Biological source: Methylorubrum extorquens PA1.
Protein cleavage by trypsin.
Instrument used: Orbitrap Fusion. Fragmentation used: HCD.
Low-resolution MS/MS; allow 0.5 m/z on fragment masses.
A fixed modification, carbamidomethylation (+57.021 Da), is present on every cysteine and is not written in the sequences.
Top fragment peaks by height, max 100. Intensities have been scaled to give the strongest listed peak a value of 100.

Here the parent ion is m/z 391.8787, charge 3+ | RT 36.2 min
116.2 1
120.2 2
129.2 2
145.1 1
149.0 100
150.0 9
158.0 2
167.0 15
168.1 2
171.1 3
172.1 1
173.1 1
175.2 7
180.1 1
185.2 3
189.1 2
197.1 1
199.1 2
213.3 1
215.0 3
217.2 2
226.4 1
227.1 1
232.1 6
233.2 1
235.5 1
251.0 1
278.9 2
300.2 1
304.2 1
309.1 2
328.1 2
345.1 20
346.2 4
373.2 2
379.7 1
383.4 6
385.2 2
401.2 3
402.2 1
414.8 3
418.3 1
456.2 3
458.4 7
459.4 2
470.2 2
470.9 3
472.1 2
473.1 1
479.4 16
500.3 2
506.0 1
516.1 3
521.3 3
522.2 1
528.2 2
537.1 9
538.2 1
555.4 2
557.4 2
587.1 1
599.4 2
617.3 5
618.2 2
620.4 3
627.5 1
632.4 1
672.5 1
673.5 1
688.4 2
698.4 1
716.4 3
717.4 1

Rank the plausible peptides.
TDERDVLLGR (prob. 99%)

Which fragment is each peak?
175.2 y1, 232.1 y2, 345.1 y3, 458.4 y4, 414.8 y7^2+, 479.4 y8^2+, 537.1 y9^2+, 617.3 b5, 309.1 b5^2+, 716.4 b6, 500.3 b9^2+, 199.1 b2-H2O, 459.4 y4 M+1, 618.2 b5 M+1, 717.4 b6 M+1

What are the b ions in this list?
b5, b6 and b9.

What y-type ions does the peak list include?
y1, y2, y3, y4, y7, y8 and y9.

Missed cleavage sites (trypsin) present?
Uncut after R4; total 1.